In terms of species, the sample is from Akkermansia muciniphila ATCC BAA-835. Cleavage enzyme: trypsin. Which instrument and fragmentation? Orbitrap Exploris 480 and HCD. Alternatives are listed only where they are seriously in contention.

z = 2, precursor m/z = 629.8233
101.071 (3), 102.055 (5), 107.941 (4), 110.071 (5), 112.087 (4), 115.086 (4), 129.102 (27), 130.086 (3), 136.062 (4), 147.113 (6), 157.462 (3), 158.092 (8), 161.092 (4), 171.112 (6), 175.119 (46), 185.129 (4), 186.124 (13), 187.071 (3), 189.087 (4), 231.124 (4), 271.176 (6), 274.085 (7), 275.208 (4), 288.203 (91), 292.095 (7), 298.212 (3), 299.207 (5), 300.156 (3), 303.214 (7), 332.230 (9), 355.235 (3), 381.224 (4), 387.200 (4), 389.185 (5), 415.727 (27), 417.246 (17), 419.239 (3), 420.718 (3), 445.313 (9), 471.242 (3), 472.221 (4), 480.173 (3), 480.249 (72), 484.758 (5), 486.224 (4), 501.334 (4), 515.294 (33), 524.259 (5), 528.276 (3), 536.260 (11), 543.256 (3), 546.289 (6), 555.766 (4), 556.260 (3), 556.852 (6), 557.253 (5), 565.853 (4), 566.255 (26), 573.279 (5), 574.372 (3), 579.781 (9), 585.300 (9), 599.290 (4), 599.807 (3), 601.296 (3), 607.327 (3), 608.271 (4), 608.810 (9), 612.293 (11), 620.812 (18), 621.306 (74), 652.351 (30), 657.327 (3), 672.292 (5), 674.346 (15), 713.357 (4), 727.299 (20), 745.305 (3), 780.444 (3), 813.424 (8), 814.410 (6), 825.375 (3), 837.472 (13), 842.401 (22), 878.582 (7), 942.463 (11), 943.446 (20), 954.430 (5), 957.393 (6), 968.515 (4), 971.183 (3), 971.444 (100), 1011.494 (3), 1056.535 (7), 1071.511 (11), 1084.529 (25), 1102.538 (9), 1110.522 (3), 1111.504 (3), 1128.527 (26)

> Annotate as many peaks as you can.
175.119 -> y1; 288.203 -> y2; 417.246 -> y3; 546.289 -> y4; 674.346 -> y5; 415.727 -> y6 2+; 480.249 -> y7 2+; 573.279 -> y9 2+; 171.112 -> b2; 300.156 -> b3; 585.300 -> b5; 713.357 -> b6; 842.401 -> b7; 971.444 -> b8; 486.224 -> b8 2+; 1084.529 -> b9; 158.092 -> y1-NH3; 271.176 -> y2-NH3; 528.276 -> y4-H2O; 813.424 -> y6-NH3; 942.463 -> y7-NH3; 471.242 -> y7-H2O 2+; 1071.511 -> y8-NH3; 536.260 -> y8-NH3 2+; 1128.527 -> y9-NH3; 825.375 -> b7-NH3; 814.410 -> a7; 943.446 -> a8; 1056.535 -> a9; 620.812 -> p-H2O 2+; 621.306 -> p-NH3 2+; 187.071 -> int(GE); 543.256 -> int(EERQ); 101.071 -> immonium Q; 102.055 -> immonium E; 112.087 -> immonium R-NH3

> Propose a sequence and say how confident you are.
LGEERQEELR (0.99)

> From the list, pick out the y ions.
y1, y2, y3, y4, y5, y6, y7 and y9.

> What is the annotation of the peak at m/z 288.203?
m/z 288.203 represents y2, namely the last 2 residues (LR), charge 1+.